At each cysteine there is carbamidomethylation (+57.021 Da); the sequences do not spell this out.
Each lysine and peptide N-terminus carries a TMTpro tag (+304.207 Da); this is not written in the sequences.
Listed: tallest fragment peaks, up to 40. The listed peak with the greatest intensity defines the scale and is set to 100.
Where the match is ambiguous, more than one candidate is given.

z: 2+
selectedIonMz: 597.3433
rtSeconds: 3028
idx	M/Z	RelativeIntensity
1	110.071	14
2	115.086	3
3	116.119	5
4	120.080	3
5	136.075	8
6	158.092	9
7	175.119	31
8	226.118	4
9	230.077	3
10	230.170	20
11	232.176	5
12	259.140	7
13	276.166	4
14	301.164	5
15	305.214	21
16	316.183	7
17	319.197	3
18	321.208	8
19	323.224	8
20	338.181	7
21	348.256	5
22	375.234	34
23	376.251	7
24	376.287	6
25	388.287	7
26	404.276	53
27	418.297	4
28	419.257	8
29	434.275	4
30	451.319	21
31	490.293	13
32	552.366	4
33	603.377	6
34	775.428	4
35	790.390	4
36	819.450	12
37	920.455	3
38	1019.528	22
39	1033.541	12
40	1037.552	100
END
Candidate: NAITDVTR (0.99)
Chemical formula: C44[13C]7H89N13[15N]2O17 | Monoisotopic mass: 1192.6736 Da | Bond coverage: 6 of 7 | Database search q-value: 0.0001 | Neutral mass: 1192.672 Da
Peak identities: 158.09: y1-NH3; 175.12: y1; 259.14: y2-NH3; 276.17: y2; 305.21: whole tag; 375.23: y3; 419.26: b1; 490.29: b2; 603.38: b3; 775.43: y7; 819.45: b5

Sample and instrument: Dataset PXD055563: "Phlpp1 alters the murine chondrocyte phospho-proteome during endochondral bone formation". Sampled organism(s): Mus musculus. Recorded for this sample: material: chondrocytes; extract: total protein (unenriched); fraction: 11. Cleaved with trypsin. The mass spectrometer used for acquisition was Orbitrap Fusion Lumos.